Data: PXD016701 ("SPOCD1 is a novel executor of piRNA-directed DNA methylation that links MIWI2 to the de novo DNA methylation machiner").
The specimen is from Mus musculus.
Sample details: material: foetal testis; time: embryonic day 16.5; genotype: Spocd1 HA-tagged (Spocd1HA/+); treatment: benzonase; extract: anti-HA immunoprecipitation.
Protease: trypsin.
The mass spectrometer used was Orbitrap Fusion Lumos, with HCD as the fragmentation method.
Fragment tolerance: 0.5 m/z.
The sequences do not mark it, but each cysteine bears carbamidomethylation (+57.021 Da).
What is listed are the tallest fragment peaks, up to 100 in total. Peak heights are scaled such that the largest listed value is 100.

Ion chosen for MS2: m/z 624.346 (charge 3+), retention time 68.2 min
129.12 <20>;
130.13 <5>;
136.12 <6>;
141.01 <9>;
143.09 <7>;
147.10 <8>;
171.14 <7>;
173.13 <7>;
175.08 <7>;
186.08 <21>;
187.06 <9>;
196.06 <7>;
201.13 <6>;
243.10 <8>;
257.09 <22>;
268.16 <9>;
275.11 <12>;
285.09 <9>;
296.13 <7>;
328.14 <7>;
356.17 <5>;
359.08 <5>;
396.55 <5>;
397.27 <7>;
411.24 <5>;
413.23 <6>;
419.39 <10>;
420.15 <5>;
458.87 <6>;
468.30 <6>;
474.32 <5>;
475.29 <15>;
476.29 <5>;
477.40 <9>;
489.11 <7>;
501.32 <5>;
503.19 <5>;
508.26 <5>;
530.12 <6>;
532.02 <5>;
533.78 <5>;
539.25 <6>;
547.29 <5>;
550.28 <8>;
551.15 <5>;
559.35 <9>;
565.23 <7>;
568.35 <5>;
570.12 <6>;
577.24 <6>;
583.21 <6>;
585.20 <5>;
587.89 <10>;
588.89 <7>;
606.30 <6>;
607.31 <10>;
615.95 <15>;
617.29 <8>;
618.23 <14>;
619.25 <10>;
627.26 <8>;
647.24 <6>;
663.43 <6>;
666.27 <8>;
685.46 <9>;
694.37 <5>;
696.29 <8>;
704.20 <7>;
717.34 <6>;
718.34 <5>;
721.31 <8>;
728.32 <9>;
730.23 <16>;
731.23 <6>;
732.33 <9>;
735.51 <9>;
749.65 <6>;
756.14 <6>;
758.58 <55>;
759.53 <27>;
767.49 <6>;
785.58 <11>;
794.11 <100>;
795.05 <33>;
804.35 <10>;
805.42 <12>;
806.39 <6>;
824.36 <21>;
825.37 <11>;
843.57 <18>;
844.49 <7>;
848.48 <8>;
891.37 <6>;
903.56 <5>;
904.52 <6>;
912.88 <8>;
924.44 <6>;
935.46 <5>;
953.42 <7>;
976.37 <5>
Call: GGAVAGNVAHILDLNHGKK [near certain]
Mods: none
Elemental formula: C81H135N27O24
Calculated monoisotopic mass: 1870.0173 Da
Bonds covered: 10 of 18
Source protein: Superkiller complex protein 3 (Skic3, F8VPK0)
Protein positions: 1212-1230
Precursor neutral mass: 1870.016 Da
Order not fixed by the main ion series: G1-A3, N7-A9, H10-I11, L12-D13, N15-G17
Identified fragments:
ion	m/z
y1	147.10
y2	275.11
y5	583.21
y6	696.29
y8	924.44
y10++	587.89
y13++	730.23
y14++	758.58
y15++	794.11
y16++	843.57
b3	186.08
b4	285.09
b5	356.17
b6	413.23
y2-H2O or a4	257.09